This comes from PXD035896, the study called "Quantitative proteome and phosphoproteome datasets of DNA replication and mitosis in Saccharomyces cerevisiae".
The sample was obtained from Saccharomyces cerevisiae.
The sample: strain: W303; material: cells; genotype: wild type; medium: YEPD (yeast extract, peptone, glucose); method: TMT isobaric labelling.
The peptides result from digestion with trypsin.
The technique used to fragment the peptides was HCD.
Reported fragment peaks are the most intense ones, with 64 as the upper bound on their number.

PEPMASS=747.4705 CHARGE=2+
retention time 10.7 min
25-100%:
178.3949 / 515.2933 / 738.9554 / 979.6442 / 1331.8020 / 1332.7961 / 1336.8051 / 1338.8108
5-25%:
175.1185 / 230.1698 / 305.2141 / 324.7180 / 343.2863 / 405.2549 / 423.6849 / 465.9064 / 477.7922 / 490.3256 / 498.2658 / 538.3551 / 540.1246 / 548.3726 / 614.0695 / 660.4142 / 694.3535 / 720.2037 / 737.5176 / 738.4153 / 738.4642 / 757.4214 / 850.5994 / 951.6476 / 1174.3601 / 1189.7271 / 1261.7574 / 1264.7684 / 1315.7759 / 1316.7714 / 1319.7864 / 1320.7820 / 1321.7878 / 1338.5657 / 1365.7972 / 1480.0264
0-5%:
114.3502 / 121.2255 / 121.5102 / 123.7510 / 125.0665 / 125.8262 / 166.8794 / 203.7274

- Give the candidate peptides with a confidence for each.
  (+304.21)-K(+304.21)IEPGSVR
Conf.: 0.85
Competing matches: none of these [0.15]

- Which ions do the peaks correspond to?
  y5 at 515.2933 | b3 at 979.6442 | precursor-NH3^2 at 738.9554 | y1 at 175.1185 | y5-NH3 at 498.2658 | tag ion at 305.2141 | b2 at 850.5994 | b1 at 737.5176 | b7^2 at 660.4142 | a3 at 951.6476 | y7 at 757.4214 | precursor-H2O^2 at 738.4642

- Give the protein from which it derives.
  Ribosome biogenesis protein SLX9 (SLX9, P53251), residues 152 to 159.

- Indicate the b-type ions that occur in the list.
  b1, b2, b3 and b7.